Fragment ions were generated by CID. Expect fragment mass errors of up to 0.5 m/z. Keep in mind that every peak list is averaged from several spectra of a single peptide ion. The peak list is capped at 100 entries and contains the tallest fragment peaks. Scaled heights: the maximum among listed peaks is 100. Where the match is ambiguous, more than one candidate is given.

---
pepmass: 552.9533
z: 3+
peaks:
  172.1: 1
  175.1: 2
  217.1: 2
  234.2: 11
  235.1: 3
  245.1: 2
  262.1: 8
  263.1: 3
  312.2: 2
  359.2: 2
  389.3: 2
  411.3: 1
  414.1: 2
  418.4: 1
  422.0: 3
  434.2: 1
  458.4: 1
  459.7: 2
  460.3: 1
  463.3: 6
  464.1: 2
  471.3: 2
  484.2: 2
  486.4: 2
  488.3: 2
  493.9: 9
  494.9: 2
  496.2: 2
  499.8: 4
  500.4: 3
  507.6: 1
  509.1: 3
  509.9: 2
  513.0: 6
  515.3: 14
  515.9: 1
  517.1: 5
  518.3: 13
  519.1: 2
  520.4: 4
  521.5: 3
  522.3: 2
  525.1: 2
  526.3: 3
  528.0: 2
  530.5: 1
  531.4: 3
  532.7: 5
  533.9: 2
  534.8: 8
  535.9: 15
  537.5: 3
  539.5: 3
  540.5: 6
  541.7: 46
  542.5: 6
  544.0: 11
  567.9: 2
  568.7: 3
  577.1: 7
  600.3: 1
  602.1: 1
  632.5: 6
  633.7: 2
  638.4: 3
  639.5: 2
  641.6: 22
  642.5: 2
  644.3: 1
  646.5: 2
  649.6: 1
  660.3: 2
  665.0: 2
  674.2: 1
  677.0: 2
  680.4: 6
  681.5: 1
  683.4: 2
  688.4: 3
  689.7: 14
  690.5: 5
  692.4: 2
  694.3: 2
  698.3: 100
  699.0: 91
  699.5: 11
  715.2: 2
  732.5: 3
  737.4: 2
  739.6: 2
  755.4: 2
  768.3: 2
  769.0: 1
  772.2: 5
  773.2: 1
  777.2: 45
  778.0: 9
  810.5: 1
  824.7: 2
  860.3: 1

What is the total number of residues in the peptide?
14 residues.

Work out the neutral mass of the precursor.
It is 1655.838 Da, since (m/z − 1.00728) × 3 gives that value.

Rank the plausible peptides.
NFNEQVTSVVQVHR (confidence 99%)

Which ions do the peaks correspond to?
{"638.4": "y5", "737.4": "y6", "463.3": "y8++", "513.0": "y9++", "641.6": "y11++", "698.3": "y12++", "515.3": "y13+++", "262.1": "b2", "234.2": "a2", "689.7": "y12-H2O++ or y12-NH3++", "639.5": "y5 M+1"}

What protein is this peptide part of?
Exocyst complex component exo70 (exo70, Q10339), residues 538 to 551.